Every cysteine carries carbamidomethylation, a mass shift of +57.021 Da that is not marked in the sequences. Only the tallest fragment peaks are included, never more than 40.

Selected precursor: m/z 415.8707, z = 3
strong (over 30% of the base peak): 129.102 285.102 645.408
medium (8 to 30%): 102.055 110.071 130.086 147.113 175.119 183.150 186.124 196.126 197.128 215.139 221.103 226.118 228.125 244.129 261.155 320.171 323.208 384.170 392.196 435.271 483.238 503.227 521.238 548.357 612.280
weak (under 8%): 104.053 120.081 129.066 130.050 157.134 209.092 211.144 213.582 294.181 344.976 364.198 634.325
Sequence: M(ox)HVVEIEMNK (confidence 0.99)
PTMs: oxidation on M1
Precursor mass error: +0.8 ppm
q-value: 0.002
Species: Dreissena polymorpha
Measured neutral mass: 1244.590 Da
Order not fixed by the main ion series: M1-H2
Peak assignments: Imm-E = 102.06, Imm-M = 104.05, Imm-H = 110.07, y1-H2O = 129.10, y1-NH3 = 130.09, y1 = 147.11, b2-CH4SO = 221.10, y2-NH3 = 244.13, y2 = 261.16, b2 = 285.10, b3-CH4SO = 320.17, b3 = 384.17, y3 = 392.20, b4 = 483.24, y4-H2O = 503.23, y4 = 521.24, b5 = 612.28, y5 = 634.33

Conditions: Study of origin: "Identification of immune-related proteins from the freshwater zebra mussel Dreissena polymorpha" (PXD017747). This sample is of Dreissena polymorpha origin. The peptides result from digestion with trypsin. Run on Q Exactive HF.